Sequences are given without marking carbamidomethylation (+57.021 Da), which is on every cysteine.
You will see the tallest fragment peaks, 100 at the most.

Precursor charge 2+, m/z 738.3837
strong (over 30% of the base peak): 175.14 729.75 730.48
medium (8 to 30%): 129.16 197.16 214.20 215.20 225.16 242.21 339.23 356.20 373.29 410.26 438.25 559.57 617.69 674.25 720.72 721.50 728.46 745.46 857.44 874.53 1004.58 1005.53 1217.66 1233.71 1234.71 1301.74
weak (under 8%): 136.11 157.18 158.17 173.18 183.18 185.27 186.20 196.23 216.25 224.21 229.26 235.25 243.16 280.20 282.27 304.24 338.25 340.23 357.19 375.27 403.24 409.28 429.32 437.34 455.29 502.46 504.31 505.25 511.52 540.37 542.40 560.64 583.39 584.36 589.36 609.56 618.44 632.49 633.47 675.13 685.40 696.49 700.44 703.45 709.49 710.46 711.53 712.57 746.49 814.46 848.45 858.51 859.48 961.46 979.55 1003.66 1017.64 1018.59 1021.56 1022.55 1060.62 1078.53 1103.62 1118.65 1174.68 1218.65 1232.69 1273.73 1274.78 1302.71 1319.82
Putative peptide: QLNVFEGERVER
Confidence: 99%
Other candidates: none in contention
PTMs: none
Elemental formula: C63H102N20O21
Intensity explained: 54%
Bonds covered: 9 of 11
Protein: DNA-directed RNA polymerase subunit beta' (rpoC, P0A8T8)
Taxon: Escherichia coli
Measured neutral mass: 1474.753 Da
Assignments:
mz,ion
157.18,y1-H2O
175.14,y1
214.20,a2
224.21,b2-H2O
225.16,b2-NH3
242.21,b2
304.24,y2
338.25,b3-H2O
339.23,b3-NH3
356.20,b3
357.19,b3 iso1
373.29,y6++
403.24,y3
437.34,b4-H2O
438.25,b4-NH3
455.29,b4
542.40,y4-NH3
559.57,y4
703.45,a6
728.46,y6-NH3
729.75,p-H2O++
745.46,y6
746.49,y6 iso1
857.44,y7-NH3
858.51,y7-NH3 iso1
874.53,y7
1004.58,y8-NH3
1005.53,y8-NH3 iso1
1021.56,y8
1022.55,y8 iso1
1103.62,y9-NH3
1217.66,y10-NH3
1218.65,y10-NH3 iso1
1234.71,y10
1273.73,a11
1301.74,b11
1302.71,b11 iso1

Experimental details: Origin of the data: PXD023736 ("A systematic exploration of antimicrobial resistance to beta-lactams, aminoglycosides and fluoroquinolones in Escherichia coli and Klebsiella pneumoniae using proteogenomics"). Origin (species): Escherichia coli. Recorded for this sample: material: cell pellet; medium: Mueller-Hinton II broth; time: overnight culture. Enzyme used for proteolysis: trypsin. Spectra were acquired by HCD fragmentation; the instrument was Orbitrap Fusion Lumos. Fragment tolerance: 0.5 m/z.